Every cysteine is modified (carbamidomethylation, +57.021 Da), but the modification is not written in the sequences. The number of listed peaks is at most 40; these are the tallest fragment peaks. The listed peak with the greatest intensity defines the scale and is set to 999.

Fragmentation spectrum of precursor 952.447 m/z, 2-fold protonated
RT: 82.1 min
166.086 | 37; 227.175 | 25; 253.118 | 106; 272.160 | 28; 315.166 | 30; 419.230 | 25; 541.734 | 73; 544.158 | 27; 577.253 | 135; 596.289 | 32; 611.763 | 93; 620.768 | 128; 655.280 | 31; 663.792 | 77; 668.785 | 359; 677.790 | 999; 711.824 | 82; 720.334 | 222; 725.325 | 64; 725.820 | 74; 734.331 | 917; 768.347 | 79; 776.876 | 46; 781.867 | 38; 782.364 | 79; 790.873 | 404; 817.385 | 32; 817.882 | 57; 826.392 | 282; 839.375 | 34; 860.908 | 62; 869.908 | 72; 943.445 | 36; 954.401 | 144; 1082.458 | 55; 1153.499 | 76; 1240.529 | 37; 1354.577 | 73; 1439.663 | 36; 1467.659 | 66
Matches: {"SSQHRGDADQASNILASF": "almost certain, 99%"}
Modified residues: none; Calculated mass: 1902.8820 Da; Intensity explained: 89%; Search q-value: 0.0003; Protein's organism: Homo sapiens
Fragment assignments: 166.086 [y1] | 227.175 [internal IL] | 253.118 [y2] | 272.160 [internal LAS] | 315.166 [internal SNI] | 419.230 [y4-H2O] | 541.734 [b10²⁺] | 577.253 [b11²⁺] | 596.289 [b5] | 611.763 [b12-H2O²⁺] | 620.768 [b12²⁺] | 668.785 [b13-H2O²⁺] | 677.790 [b13²⁺] | 725.325 [b14-H2O²⁺] | 725.820 [b14-NH3²⁺] | 734.331 [b14²⁺] | 781.867 [b15-H2O²⁺] | 782.364 [b15-NH3²⁺] | 790.873 [b15²⁺] | 817.385 [b16-H2O²⁺] | 817.882 [b16-NH3²⁺] | 826.392 [b16²⁺] | 839.375 [b8] | 860.908 [b17-H2O²⁺] | 869.908 [b17²⁺] | 943.445 [p-H2O²⁺] | 954.401 [b9] | 1082.458 [b10] | 1153.499 [b11] | 1240.529 [b12] | 1354.577 [b13] | 1439.663 [a14] | 1467.659 [b14]

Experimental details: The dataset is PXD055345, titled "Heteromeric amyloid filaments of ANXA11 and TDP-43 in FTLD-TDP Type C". Species sampled: Homo sapiens. Sample conditions: material: prefrontal cortex, sarkosyl-insoluble filament extract; clinical group: FTLD-TDP type C; extract: sarkosyl-insoluble, chymotrypsin digest; fraction: 3. Protease used: chymotrypsin. The instrument in this experiment was Q Exactive Plus; ions were fragmented by HCD.